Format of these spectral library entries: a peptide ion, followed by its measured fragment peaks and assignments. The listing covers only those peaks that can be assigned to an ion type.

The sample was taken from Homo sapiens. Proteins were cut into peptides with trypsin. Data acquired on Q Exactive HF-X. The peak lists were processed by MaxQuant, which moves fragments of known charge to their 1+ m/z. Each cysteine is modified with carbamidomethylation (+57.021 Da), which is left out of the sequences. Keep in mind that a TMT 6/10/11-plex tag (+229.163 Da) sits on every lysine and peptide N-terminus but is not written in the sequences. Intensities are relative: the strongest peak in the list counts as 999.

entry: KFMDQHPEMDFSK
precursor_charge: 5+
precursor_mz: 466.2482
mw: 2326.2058
102.055=26 (immonium E)
104.053=49 (immonium M)
110.072=534 (immonium H)
120.081=999 (immonium F)
199.108=150 (internal PE-28)
227.103=259 (internal PE)
230.171=462 (tag ion)
232.158=41 (y2(2+))
358.144=57 (internal PEM)
376.277=941 (y1)
445.299=48 (y2-18)
463.309=514 (y2)
559.435=44 (a1)
587.430=62 (b1)
592.366=25 (y3-18)
734.498=39 (b2)
865.546=26 (b3)
980.567=949 (b4)
1080.631=159 (a5)
1108.626=789 (b5)
1217.690=525 (a6)
1245.685=581 (b6)
1342.736=21 (b7)
1443.786=221 (a8)
1471.781=303 (b8)
1602.824=23 (b9)
1717.849=201 (b10)
Assignment confidence: 99%

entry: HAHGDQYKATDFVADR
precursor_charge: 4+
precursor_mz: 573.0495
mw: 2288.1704
101.071=97 (immonium Q)
110.072=993 (immonium H)
112.087=59 (immonium R-17)
120.081=122 (immonium F)
136.076=86 (immonium Y)
158.093=105 (y1-17)
175.119=636 (y1)
181.109=62 (internal AH-28)
184.119=30 (b1(2+))
195.088=36 (internal HG)
209.104=29 (internal AH)
230.171=999 (tag ion)
273.120=58 (y2-17)
310.116=48 (internal HGD)
339.235=90 (a1)
344.157=59 (y3-17)
361.184=81 (y3)
367.230=525 (b1)
410.273=94 (a2)
438.267=471 (b2)
460.252=73 (y4)
547.332=636 (a3)
575.327=179 (b3)
607.322=316 (y5)
632.348=142 (b4)
645.379=37 (internal KATD)
722.349=71 (y6)
747.375=421 (b5)
823.397=48 (y7)
847.439=70 (a6)
875.435=126 (b6)
894.434=97 (y8)
1251.693=95 (y9)
1395.756=129 (b8)
1414.756=95 (y10)
1466.794=40 (b9)
1525.792=73 (y11-17)
1664.853=31 (b11-18)
1682.873=138 (b11)
1714.866=132 (y13)
Assignment confidence: 99%

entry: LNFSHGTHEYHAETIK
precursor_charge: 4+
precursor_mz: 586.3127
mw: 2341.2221
102.055=35 (immonium E)
110.071=999 (immonium H)
120.081=91 (immonium F)
136.076=50 (immonium Y)
173.092=25 (internal AE-28)
181.109=20 (internal HA-28)
195.088=20 (internal HG)
201.087=21 (internal AE)
209.104=41 (internal HA)
230.171=421 (tag ion)
239.114=36 (internal TH)
267.110=44 (internal HE)
273.135=48 (internal YH-28)
296.136=34 (internal HGT)
301.131=52 (internal YH)
315.260=21 (a1)
343.255=54 (b1)
376.277=405 (y1)
412.162=35 (internal HEY-18)
425.179=50 (internal GTHE)
430.174=36 (internal HEY)
457.298=158 (b2)
489.361=145 (y2)
576.372=69 (a3)
590.409=198 (y3)
604.367=126 (b3)
663.404=44 (a4)
673.389=45 (b4-18)
691.400=175 (b4)
701.441=39 (y4-18)
719.452=152 (y4)
790.490=150 (y5)
800.463=30 (a5)
810.448=23 (b5-18)
828.459=75 (b5)
885.479=76 (b6)
927.548=53 (y6)
958.534=22 (a7)
968.518=44 (b7-18)
986.528=86 (b7)
1095.592=123 (a8)
1105.576=56 (b8-18)
1123.588=99 (b8)
1224.637=78 (a9)
1234.620=64 (b9-18)
1252.630=315 (b9)
1387.699=67 (a10)
1397.687=32 (b10-18)
1415.694=180 (b10)
1524.758=124 (a11)
1552.752=48 (b11)
Assignment confidence: 99%

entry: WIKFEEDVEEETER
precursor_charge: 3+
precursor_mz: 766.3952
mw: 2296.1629
102.055=121 (immonium E)
112.087=44 (immonium R-17)
120.081=163 (immonium F)
157.109=21 (y1-18)
158.093=62 (y1-17)
159.092=104 (immonium W)
175.120=417 (y1)
230.171=999 (tag ion)
287.135=23 (y2-17)
304.163=36 (y2)
388.184=25 (y3-17)
388.256=61 (a1)
405.210=91 (y3)
416.251=186 (b1)
529.335=70 (b2)
534.253=79 (y4)
663.297=69 (y5)
792.340=30 (y6)
858.599=23 (a3)
886.594=93 (b3)
891.409=189 (y7)
1005.667=47 (a4)
1006.436=43 (y8)
1033.664=34 (b4)
1134.712=51 (a5)
1135.480=48 (y9)
1162.707=91 (b5)
1264.520=38 (y10)
1291.749=48 (b6)
1406.777=445 (b7)
1411.590=70 (y11)
1505.847=61 (b8)
1634.888=141 (b9)
1768.851=61 (y12)
1881.936=96 (y13)
Assignment confidence: 99%

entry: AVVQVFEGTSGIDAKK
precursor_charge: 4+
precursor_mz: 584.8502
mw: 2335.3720
101.071=135 (immonium Q)
102.055=55 (immonium E)
120.081=800 (immonium F)
159.077=22 (internal GT)
219.150=49 (internal VF-28)
228.135=25 (internal VQ)
230.171=423 (tag ion)
247.145=30 (internal VF)
249.124=77 (internal FE-28)
273.213=35 (a1)
277.119=105 (internal FE)
301.208=149 (b1)
334.141=31 (internal FEG)
372.282=56 (a2)
376.277=387 (y1)
400.277=453 (b2)
471.351=34 (a3)
499.346=599 (b3)
599.410=89 (a4)
627.405=999 (b4)
698.478=55 (a5)
726.475=416 (b5)
733.536=49 (y2)
804.573=494 (y3)
873.544=41 (b6)
919.601=255 (y4)
1002.591=18 (b7)
1032.685=85 (y5)
1089.706=309 (y6)
1158.730=27 (y7-18)
1176.739=255 (y7)
1277.788=107 (y8)
1316.798=110 (y9-18)
1334.809=385 (y9)
1445.841=125 (y10-18)
1463.852=184 (y10)
1592.910=40 (y11-18)
1610.920=63 (y11)
Assignment confidence: 99%